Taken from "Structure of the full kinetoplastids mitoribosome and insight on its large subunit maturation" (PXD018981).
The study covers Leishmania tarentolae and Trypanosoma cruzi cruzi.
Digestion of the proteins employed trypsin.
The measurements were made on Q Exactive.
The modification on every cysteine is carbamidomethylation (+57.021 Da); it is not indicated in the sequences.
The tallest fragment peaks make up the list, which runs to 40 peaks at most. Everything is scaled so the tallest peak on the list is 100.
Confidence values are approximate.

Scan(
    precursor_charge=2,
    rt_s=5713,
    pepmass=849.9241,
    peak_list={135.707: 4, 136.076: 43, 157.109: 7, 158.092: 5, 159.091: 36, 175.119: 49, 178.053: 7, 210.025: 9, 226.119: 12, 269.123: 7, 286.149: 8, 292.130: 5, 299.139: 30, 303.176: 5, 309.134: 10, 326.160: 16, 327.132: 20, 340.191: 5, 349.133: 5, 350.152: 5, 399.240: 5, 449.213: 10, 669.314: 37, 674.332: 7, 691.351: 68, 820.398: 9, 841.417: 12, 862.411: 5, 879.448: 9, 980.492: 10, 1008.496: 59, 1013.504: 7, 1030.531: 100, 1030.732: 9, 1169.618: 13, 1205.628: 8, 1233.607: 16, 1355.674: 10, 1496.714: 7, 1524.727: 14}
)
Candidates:
* YYWRPIEPQYQR (confident)
Theoretical neutral mass: 1697.8314 Da
Precursor mass error: +1.3 ppm
Bonds covered: 7 of 11
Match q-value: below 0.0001
Neutral mass: 1697.834 Da
Order not fixed by the main ion series: W3-R4, P5-I6, P8-Q9
Ions assigned: 136.076 -> Y immonium; 157.109 -> y1-H2O; 158.092 -> y1-NH3; 159.091 -> W immonium; 175.119 -> y1; 226.119 -> internal PQ; 286.149 -> y2-NH3; 292.130 -> internal QY; 299.139 -> a2; 303.176 -> y2; 327.132 -> b2; 350.152 -> internal YW; 449.213 -> y3-NH3; 669.314 -> b4; 674.332 -> y5-NH3; 691.351 -> y5; 820.398 -> y6; 841.417 -> prec-NH3²⁺; 879.448 -> b6; 980.492 -> a7; 1008.496 -> b7; 1013.504 -> y8-NH3; 1030.531 -> y8; 1169.618 -> y9-NH3; 1233.607 -> b9; 1355.674 -> y10-NH3; 1524.727 -> b11